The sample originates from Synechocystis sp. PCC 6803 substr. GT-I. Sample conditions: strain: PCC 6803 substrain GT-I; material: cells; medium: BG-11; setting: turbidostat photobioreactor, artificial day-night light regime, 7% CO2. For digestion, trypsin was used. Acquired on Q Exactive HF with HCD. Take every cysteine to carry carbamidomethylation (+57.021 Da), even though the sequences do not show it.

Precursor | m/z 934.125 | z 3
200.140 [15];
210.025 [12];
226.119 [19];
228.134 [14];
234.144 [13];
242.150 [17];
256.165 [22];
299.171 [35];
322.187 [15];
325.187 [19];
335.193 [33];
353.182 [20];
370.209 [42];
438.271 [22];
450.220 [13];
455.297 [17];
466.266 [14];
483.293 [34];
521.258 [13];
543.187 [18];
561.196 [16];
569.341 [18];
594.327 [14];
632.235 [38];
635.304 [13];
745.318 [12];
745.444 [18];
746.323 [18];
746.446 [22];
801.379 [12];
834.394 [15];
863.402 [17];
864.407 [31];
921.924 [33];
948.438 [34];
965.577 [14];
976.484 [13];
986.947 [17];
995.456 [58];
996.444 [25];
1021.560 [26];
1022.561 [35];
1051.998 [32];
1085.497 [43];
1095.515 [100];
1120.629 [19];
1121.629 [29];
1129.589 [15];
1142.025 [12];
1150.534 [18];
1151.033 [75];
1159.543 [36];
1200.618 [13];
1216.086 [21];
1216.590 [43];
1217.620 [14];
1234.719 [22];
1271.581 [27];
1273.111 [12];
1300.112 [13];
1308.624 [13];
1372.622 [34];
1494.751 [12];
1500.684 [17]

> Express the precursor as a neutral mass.
That works out to 2799.353 Da: (m/z − 1.00728) × 3.

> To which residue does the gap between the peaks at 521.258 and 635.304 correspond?
The distance between the peaks is 114.046, which fits the residue mass of asparagine (N), 114.043.

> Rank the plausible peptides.
AIANLQSLFDNLQTWHNAQNADTSK [0.99]

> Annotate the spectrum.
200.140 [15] internal NL-CO;
210.025 [12] unassigned;
226.119 [19] unassigned;
228.134 [14] internal NL;
234.144 [13] y2;
242.150 [17] internal LQ;
256.165 [22] b3;
299.171 [35] internal IAN;
322.187 [15] unassigned;
325.187 [19] unassigned;
335.193 [33] y3;
353.182 [20] b4-NH3;
370.209 [42] b4;
438.271 [22] unassigned;
450.220 [13] y4;
455.297 [17] a5;
466.266 [14] b5-NH3;
483.293 [34] b5;
521.258 [13] y5;
543.187 [18] unassigned;
561.196 [16] unassigned;
569.341 [18] unassigned;
594.327 [14] b6-NH3;
632.235 [38] unassigned;
635.304 [13] y6;
745.318 [12] unassigned;
745.444 [18] unassigned;
746.323 [18] unassigned;
746.446 [22] unassigned;
801.379 [12] unassigned;
834.394 [15] y8;
863.402 [17] unassigned;
864.407 [31] y15 2+;
921.924 [33] y16 2+;
948.438 [34] y9;
965.577 [14] unassigned;
976.484 [13] unassigned;
986.947 [17] y17-NH3 2+;
995.456 [58] y17 2+;
996.444 [25] unassigned;
1021.560 [26] unassigned;
1022.561 [35] unassigned;
1051.998 [32] y18 2+;
1085.497 [43] y10;
1095.515 [100] y19 2+;
1120.629 [19] unassigned;
1121.629 [29] unassigned;
1129.589 [15] unassigned;
1142.025 [12] unassigned;
1150.534 [18] y20-H2O 2+;
1151.033 [75] y20-NH3 2+;
1159.543 [36] y20 2+;
1200.618 [13] unassigned;
1216.086 [21] y21 2+;
1216.590 [43] y21 2+ isotope;
1217.620 [14] unassigned;
1234.719 [22] unassigned;
1271.581 [27] y11;
1273.111 [12] y22 2+;
1300.112 [13] y23-NH3 2+;
1308.624 [13] y23 2+;
1372.622 [34] y12;
1494.751 [12] unassigned;
1500.684 [17] y13

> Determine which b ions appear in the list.
b3, b4 and b5.

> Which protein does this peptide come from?
Spermidine/putrescine-binding periplasmic protein (slr0401, P74431), residues 66 to 90.